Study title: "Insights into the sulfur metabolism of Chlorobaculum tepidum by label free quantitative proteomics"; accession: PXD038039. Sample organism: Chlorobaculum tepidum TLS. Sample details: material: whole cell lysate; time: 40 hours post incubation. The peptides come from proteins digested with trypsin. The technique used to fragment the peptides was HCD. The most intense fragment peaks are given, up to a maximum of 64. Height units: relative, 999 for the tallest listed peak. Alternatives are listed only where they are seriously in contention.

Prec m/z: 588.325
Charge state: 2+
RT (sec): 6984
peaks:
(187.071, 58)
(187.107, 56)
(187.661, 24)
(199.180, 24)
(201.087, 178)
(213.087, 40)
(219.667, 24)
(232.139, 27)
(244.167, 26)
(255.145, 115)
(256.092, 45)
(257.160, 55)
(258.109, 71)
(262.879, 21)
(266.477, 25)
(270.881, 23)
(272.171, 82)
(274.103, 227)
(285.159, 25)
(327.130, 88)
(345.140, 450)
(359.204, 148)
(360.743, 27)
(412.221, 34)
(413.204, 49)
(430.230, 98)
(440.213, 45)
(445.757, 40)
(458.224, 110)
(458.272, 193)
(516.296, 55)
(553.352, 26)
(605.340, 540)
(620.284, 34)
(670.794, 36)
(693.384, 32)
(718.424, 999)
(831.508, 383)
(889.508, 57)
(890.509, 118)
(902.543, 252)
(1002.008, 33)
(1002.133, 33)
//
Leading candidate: SGEAILFVSPR
Confidence: almost certain, 99%
PTMs: none
Formula: C53H86N14O16
Share of listed intensity explained: 83%
Bond coverage: 8 of 10
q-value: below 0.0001
Precursor neutral mass: 1174.635 Da
Residues whose order the peaks leave open: S1-G2, P10-R11
Interpreted peaks: 187.071: int. GE; 187.107: int. VS; 201.087: int. EA; 255.145: y_2-NH3+; 256.092: b_3-H2O+; 258.109: int. GEA; 272.171: y_2+; 274.103: b_3+; 327.130: b_4-H2O+; 345.140: b_4+; 359.204: y_3+; 430.230: a_5+; 440.213: b_5-H2O+; 458.224: b_5+; 458.272: y_4+; 516.296: y_9++; 605.340: y_5+; 718.424: y_6+; 831.508: y_7+; 902.543: y_8+